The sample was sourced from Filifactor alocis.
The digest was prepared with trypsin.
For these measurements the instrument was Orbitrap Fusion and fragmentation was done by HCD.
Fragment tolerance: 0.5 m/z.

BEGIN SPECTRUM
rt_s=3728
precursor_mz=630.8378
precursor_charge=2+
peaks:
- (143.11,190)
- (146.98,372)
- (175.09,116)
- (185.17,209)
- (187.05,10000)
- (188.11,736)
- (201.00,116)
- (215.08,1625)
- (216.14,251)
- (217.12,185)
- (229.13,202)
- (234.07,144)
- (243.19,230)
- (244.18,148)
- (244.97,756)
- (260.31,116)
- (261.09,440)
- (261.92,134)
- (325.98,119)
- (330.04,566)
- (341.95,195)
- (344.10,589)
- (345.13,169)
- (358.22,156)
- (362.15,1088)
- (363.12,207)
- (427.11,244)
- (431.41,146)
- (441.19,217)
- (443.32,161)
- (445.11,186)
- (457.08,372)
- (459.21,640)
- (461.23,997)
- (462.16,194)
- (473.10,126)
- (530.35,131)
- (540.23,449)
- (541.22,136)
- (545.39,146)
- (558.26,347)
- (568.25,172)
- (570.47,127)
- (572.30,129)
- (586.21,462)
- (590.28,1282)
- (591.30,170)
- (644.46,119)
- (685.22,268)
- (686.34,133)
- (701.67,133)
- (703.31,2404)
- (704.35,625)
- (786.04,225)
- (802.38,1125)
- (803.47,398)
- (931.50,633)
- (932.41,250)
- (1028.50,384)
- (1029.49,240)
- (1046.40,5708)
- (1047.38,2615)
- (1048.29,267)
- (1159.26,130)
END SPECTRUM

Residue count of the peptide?
Length: 11 residues.

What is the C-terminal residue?
Lysine, written K.

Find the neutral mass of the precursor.
The m/z less the proton mass (1.00728), all multiplied by 2, is 1259.661 Da.

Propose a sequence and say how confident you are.
* TIDEVLEVTNK | 99%

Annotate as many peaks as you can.
y1: 146.98
y2: 261.09
y3: 362.15
y4: 461.23
y5: 590.28
y6: 703.31
y7: 802.38
y8: 931.50
y9: 1046.40
b2: 215.08
b3: 330.04
b4: 459.21
b5: 558.26
y2-H2O: 243.19
y3-H2O: 344.10
y9-H2O: 1028.50
b4-H2O: 441.19
b5-H2O: 540.23
a2: 187.05
y3 iso1: 363.12
y4 iso1: 462.16
b5-H2O iso1: 541.22
y5 iso1: 591.30
y6 iso1: 704.35
y7 iso1: 803.47
y8 iso1: 932.41
y9 iso1: 1047.38

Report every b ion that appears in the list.
b2, b3, b4 and b5.

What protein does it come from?
Fe-S iron-sulfur cluster assembly protein, NifU family (nifU, D6GRD0), residues 77 to 87.